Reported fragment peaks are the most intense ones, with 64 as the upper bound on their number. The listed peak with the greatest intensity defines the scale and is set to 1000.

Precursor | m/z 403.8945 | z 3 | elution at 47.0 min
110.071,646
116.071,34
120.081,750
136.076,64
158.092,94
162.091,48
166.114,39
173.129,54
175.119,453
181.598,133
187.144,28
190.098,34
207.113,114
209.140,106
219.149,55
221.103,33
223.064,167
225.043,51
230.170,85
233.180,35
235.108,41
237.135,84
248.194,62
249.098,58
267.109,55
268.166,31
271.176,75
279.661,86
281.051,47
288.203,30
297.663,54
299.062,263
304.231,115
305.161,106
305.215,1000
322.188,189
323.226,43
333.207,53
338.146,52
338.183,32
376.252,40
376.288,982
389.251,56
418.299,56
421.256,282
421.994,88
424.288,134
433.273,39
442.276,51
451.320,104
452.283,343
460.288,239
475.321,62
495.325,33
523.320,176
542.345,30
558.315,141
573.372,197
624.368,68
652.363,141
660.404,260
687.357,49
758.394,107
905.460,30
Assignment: (tmtpro)-FAEHVFR (prob. 99%)
Molecular formula: C51[13C]7H85N13[15N]2O13; Theoretical neutral mass: 1208.6627 Da; Precursor error: -0.8 ppm; Matched intensity: 56%; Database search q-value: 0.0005; Residues whose order the peaks leave open: none
Fragment assignments:
| m/z | ion |
|---|---|
| 175.119 | y1 |
| 322.188 | y2 |
| 421.256 | y3 |
| 558.315 | y4 |
| 279.661 | y4++ |
| 687.357 | y5 |
| 758.394 | y6 |
| 452.283 | b1 |
| 523.320 | b2 |
| 652.363 | b3 |
| 158.092 | y1-NH3 |
| 305.161 | y2-NH3 |
| 424.288 | a1 |
| 495.325 | a2 |
| 624.368 | a3 |
| 209.140 | int. HV-CO |
| 237.135 | int. HV |
| 249.098 | int. EH-H2O |
| 267.109 | int. EH |
| 338.146 | int. AEH |
| 110.071 | imm H |
| 120.081 | imm F |
| 305.215 | whole tag |

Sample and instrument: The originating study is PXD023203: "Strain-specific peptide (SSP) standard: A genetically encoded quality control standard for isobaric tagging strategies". The sample analysed here came from Mus musculus. Sample details: material: liver; mixed channels: liver from 8 mouse strains (129S1/SvImJ, A/J, C57BL/6J, CAST/EiJ, NOD/ShiLtJ, NZO/HlLtJ, PWK/PhJ, WSB/EiJ). The proteins were cleaved with trypsin. Instrument used: Orbitrap Eclipse. Fragmentation used: HCD.